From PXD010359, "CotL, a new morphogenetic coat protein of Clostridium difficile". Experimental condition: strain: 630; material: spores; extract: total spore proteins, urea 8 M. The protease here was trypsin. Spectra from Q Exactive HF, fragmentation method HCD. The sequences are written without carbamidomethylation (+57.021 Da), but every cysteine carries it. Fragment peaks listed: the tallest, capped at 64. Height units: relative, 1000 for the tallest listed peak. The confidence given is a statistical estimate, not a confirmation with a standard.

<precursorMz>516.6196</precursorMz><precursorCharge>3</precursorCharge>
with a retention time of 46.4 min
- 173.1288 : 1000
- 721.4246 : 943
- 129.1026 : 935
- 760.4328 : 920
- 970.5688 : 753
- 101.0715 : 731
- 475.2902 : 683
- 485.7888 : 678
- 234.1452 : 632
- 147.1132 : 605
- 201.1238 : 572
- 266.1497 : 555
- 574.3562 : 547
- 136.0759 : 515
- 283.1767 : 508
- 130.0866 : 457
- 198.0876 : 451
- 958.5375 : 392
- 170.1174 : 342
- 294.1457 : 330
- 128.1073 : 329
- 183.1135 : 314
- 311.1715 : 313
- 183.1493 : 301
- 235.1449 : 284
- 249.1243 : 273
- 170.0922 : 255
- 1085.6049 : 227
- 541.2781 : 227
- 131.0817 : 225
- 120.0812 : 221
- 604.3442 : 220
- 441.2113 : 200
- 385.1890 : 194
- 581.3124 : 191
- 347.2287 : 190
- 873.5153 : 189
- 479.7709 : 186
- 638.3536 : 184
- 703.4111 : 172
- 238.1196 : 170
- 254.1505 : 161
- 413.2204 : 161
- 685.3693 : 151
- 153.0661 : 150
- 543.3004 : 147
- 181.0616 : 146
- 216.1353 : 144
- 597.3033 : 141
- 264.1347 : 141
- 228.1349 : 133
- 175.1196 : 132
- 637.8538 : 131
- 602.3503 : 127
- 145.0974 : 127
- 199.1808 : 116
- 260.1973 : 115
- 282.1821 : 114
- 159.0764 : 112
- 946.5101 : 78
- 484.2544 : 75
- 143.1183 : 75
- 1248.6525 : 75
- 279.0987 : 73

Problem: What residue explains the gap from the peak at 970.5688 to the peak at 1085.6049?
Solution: The gap equals 115.0361 and corresponds to aspartate (D), which has a residue mass of 115.0269.

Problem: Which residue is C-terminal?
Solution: K (lysine).

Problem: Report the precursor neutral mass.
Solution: Take the m/z, subtract 1.00728, multiply what remains by 3, and you get 1546.837 Da.

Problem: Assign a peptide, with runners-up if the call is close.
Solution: VTVYDPIGVNNTKK [0.99]

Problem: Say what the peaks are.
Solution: y1-H2O (129.1026); y1-NH3 (130.0866); imm. Y (136.0759); y1 (147.1132); a2 (173.1288); b2-H2O (183.1135); b2 (201.1238); b3-H2O (282.1821); y9²⁺ (485.7888); y10²⁺ (543.3004); y5 (604.3442); y6 (703.4111); y7 (760.4328); y8 (873.5153); y9 (970.5688); y10 (1085.6049); y11 (1248.6525)

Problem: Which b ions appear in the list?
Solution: b2.

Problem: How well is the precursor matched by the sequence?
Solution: Taking 516.6191 as the calculated m/z, the error equals +0.9 ppm.

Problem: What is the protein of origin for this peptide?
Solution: UDP-glucose 6-dehydrogenase (rkpK, Q183L0), residues 346 to 359.

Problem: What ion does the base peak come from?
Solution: The ion observed at m/z 173.1288 is a2. It represents the first 2 residues (VT), charge 1+, minus CO.